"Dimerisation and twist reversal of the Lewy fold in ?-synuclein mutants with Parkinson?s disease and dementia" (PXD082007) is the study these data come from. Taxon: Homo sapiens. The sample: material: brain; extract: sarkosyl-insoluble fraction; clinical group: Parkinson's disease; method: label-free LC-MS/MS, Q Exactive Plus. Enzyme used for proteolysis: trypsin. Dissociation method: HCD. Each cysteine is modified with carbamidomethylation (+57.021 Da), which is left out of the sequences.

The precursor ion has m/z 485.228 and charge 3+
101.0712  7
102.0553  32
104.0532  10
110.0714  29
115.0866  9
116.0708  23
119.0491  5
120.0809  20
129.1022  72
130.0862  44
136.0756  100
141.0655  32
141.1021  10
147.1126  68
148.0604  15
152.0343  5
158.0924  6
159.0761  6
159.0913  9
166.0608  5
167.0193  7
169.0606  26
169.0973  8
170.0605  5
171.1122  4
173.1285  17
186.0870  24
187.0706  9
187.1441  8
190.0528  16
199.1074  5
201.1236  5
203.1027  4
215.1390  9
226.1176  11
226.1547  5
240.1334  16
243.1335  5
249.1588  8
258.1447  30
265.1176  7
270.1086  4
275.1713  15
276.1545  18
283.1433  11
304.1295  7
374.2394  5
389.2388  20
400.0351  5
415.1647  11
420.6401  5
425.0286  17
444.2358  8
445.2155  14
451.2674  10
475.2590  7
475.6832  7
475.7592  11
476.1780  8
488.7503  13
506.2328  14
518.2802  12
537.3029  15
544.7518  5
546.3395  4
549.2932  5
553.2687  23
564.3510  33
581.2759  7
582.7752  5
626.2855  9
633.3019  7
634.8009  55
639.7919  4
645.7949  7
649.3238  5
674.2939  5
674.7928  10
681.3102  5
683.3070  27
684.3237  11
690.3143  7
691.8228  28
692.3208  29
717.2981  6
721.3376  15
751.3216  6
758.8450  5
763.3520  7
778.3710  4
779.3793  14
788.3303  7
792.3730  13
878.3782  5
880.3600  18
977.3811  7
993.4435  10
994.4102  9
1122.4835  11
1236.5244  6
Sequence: ANYERGNMELEK
Assignment confidence: almost certain
Matched intensity: 48%
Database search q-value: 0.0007
Organism: Homo sapiens
Precursor neutral mass: 1452.662 Da
Residues whose order the peaks leave open: R5-N7
Labelled peaks: {"136.0756": "imm. Y", "129.1022": "y1-H2O", "147.1126": "y1", "634.8009": "y10(2+)", "130.0862": "y1-NH3", "102.0553": "imm. E", "258.1447": "y2-H2O", "692.3208": "y11(2+) iso1", "691.8228": "y11(2+)", "683.3070": "y11-NH3(2+)", "169.0606": "b2-NH3", "186.0870": "b2", "553.2687": "y9(2+)", "389.2388": "y3", "276.1545": "y2", "506.2328": "internal YERG", "488.7503": "y8(2+)", "518.2802": "y4", "104.0532": "imm. M", "626.2855": "y10-NH3(2+)", "788.3303": "b7-NH3", "158.0924": "a2", "674.2939": "b6-NH3", "544.7518": "y9-NH3(2+)", "649.3238": "y5"}